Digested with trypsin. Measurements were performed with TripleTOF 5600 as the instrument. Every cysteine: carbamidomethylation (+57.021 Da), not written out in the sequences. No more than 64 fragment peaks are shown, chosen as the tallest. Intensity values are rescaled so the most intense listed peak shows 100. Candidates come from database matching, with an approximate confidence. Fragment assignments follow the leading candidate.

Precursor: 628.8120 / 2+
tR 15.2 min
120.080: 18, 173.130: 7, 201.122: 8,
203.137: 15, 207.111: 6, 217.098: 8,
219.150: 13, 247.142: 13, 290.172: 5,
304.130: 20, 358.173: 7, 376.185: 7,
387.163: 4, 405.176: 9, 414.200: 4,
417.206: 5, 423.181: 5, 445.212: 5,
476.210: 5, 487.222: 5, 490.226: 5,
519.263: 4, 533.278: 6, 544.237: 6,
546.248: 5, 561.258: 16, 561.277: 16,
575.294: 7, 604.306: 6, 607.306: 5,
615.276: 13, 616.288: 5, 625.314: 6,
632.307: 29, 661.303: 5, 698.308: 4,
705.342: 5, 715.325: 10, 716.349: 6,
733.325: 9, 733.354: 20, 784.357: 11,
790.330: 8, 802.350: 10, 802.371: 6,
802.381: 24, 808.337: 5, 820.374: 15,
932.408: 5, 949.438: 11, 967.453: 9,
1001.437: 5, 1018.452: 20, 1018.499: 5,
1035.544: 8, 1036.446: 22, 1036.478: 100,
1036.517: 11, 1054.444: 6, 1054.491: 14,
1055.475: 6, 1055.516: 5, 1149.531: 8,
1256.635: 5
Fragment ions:
y2 +IA 203.137
y3 +S 290.172
y6 +TSF 625.314
b2 +FV 247.142
b3 +E 376.185
b4 +N 490.226
b5 +A 561.258
b6 +A 632.307
b7 +T 733.354
b8 +S 820.374
b9 +F 967.453
b10 +S 1054.491
y6-H2O 607.306
b3-H2O 358.173
b5-NH3 544.237
b6-NH3 615.276
b7-H2O 715.325
b8-H2O 802.371
b9-H2O 949.438
b10-H2O 1036.478
b11-H2O 1149.531
a2 219.150
a6 604.306
internal SI 201.122
internal TSFS 423.181
immonium F 120.080
Proposed peptide: FVENAATSFSIA, probability 99%
Elemental formula: C57H85N13O19 | Bond coverage: 9 of 11 | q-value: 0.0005 | Precursor neutral mass: 1255.609 Da